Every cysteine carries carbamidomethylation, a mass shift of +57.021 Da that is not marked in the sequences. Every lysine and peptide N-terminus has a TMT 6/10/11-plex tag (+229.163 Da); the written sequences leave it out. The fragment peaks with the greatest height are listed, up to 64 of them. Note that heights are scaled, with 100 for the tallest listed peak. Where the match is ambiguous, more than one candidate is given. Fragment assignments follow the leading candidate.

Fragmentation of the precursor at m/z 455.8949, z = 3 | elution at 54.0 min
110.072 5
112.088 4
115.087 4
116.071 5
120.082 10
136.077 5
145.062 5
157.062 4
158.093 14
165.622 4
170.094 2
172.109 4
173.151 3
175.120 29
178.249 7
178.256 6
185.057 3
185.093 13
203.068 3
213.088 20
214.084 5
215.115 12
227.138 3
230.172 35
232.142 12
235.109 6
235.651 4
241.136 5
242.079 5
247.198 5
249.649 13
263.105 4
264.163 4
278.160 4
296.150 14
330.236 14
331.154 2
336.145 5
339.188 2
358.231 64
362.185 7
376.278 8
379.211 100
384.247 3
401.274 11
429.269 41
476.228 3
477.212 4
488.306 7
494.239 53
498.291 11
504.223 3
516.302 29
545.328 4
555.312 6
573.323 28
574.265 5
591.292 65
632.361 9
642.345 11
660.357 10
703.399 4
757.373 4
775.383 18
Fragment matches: 175.120 -> y1 | 232.142 -> y2 | 379.211 -> y3 | 494.239 -> y4 | 591.292 -> y5 | 296.150 -> y5^2 | 358.231 -> b1 | 429.269 -> b2 | 516.302 -> b3 | 573.323 -> b4 | 660.357 -> b5 | 775.383 -> b6 | 158.093 -> y1-17 | 215.115 -> y2-17 | 362.185 -> y3-17 | 476.228 -> y4-18 | 477.212 -> y4-17 | 574.265 -> y5-17 | 498.291 -> b3-18 | 555.312 -> b4-18 | 642.345 -> b5-18 | 757.373 -> b6-18 | 330.236 -> a1 | 401.274 -> a2 | 488.306 -> a3 | 545.328 -> a4 | 632.361 -> a5 | 145.062 -> internal SG | 185.057 -> internal SD-18 | 185.093 -> internal DP-28 | 203.068 -> internal SD | 213.088 -> internal DP | 235.109 -> internal DF-28 | 263.105 -> internal DF | 112.088 -> imm(R-17) | 120.082 -> imm(F) | 230.172 -> cleaved tag
Best candidate: QASGSDPDFGR 0.99
Formula: C54[13C]4H89N16[15N]O21 | Error: +7.7 ppm | Matched intensity: 85% | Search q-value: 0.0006 | Protein: Urocanate reductase (Dhaf_4309, B8FUP4) | Location: 388-398 | Observed mass: 1364.663 Da | Cleavage: one end was not made by the enzyme

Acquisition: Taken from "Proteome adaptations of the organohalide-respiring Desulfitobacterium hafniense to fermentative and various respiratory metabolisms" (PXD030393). Organism: Desulfitobacterium hafniense DCB-2. Recorded for this sample: strain: DCB-2; material: cells; extract: OFF-Gel peptide fraction; fraction: 01. Protein digestion was performed with trypsin. How were the spectra acquired? On Orbitrap Fusion Lumos, using HCD.